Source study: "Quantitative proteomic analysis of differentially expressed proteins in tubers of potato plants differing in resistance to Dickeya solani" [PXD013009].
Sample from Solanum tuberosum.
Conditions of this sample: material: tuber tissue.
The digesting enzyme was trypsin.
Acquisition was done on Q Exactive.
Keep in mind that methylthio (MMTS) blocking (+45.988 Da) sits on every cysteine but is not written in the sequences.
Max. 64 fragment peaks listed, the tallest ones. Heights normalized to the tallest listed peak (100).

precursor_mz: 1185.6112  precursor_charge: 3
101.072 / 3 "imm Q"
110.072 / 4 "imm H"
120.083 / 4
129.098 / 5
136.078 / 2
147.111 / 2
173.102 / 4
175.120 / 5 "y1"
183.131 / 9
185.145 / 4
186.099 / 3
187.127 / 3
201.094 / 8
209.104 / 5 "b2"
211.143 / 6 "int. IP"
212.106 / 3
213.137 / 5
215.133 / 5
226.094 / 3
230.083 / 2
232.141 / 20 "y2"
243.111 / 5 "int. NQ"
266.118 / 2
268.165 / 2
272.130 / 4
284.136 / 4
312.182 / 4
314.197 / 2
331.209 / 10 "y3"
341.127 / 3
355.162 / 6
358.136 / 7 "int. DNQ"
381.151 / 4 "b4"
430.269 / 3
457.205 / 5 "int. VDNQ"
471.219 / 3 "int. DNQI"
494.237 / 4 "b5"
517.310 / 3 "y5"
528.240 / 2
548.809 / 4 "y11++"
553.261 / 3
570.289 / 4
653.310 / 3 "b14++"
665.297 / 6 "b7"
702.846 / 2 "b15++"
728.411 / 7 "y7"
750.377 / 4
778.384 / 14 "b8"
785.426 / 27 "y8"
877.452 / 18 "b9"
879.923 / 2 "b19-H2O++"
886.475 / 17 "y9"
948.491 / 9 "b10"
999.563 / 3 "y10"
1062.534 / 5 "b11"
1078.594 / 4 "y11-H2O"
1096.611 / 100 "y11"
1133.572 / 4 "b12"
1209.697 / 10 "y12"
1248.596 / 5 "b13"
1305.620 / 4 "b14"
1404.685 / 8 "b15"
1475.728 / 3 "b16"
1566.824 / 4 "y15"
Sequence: HAGDLGNIVANADGVAEATLVDNQIPLTGPNSVVGR [99%]
Molecular formula: C151H248N46O53 | Mass error: -0.2 ppm | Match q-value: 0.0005 | Precursor neutral mass: 3553.812 Da | Stretches of unproven order: H1-A2, G3-D4, G6-N7, E17-V21, D22-Q24, P30-N31, S32-V33